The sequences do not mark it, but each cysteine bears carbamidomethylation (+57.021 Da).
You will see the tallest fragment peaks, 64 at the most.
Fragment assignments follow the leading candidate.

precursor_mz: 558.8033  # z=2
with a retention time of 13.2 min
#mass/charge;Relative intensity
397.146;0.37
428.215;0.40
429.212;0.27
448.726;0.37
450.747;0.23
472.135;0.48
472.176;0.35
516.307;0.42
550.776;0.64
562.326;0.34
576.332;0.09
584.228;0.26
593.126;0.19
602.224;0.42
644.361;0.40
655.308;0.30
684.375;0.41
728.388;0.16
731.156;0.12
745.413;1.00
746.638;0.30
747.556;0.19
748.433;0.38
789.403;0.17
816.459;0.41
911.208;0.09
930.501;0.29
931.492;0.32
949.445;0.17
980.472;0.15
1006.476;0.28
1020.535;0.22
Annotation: 516.307 is y5, 644.361 is y6, 745.413 is y7, 816.459 is y8, 930.501 is y9, 728.388 is y7-NH3, 655.308 is b7-NH3
Candidate peptides:
  VSNATQAIQGK: almost certain
Chemical formula: C46H81N15O17; Bond coverage: 5 of 10; Protein: TonB-linked outer membrane protein, SusC/RagA family (SAMN05444388_10450, A0A1M5M556)

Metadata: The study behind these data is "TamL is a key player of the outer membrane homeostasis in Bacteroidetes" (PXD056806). The sample analysed here came from Flavobacterium johnsoniae. Sample conditions: medium: CYE medium. The proteins were cleaved with trypsin. The experiment used timsTOF Pro as its mass spectrometer.